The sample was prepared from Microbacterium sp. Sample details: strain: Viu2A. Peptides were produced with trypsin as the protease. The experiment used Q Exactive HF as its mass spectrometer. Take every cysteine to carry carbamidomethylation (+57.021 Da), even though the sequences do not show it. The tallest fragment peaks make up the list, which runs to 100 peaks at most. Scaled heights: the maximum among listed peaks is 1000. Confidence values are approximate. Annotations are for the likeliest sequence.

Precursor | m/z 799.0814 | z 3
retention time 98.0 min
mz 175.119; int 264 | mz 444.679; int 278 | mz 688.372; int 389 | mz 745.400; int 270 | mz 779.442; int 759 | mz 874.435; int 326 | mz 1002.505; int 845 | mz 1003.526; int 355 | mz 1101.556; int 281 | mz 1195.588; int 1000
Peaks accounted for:
y1: 175.119
y6: 779.442
y10: 1195.588
b6: 688.372
b7: 745.400
b8: 874.435
b9: 1002.505
b10: 1101.556
Suggested sequence: RGYTPIGEQVVDSDVYSQLLR
Confidence in the match: probable
Runners-up: none in contention
Elemental formula: C105H167N29O35
Calculated monoisotopic mass: 2394.2179 Da
Backbone bonds with an ion: 8 of 20
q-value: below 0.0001
Observed mass: 2394.222 Da